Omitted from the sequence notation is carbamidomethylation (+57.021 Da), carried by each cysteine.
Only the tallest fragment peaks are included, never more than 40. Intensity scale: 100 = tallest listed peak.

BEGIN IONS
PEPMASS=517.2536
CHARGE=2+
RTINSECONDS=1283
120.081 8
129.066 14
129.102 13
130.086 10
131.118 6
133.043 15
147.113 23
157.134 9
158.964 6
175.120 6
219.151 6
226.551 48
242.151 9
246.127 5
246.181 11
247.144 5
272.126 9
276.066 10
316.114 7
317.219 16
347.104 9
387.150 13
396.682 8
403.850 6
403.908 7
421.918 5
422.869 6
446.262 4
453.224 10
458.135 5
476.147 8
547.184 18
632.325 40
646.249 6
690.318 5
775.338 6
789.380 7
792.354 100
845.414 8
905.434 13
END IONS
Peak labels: 147.113 (y_1 +K), 246.181 (y_2 +V), 317.219 (y_3 +A), 446.262 (y_4 +E), 632.325 (y_6 +DA), 792.354 (y_7 +C), 396.682 (y_7²⁺), 905.434 (y_8 +I), 453.224 (y_8²⁺), 129.066 (b_2 +GA), 242.151 (b_3 +I), 129.102 (y_1-H2O), 130.086 (y_1-NH3), 775.338 (y_7-NH3), 272.126 (AEA internal), 276.066 (CD internal), 316.114 (DAE internal), 347.104 (CDA internal), 387.150 (DAEA internal), 476.147 (CDAE internal), 133.043 (immonium C(cam))
Top hit: GAICDAEAVK - very high, 99%
Modified residues: only the fixed ones; Molecular formula: C42H72N12O16S; Mass error: +1.6 ppm; Matched intensity: 67%; Bond coverage: 7 of 9; Protein: Formate dehydrogenase (FOMPIDRAFT_1168917, S8F027); Residues the ladder does not order: G1-A2, D5-A6

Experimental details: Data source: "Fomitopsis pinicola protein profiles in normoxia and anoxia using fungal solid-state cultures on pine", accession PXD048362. Organism(s): Fomitopsis pinicola. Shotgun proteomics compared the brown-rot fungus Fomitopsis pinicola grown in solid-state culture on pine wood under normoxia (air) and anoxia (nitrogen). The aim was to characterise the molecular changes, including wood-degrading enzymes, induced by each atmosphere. The proteins had been digested by trypsin. Run on Orbitrap Exploris 480.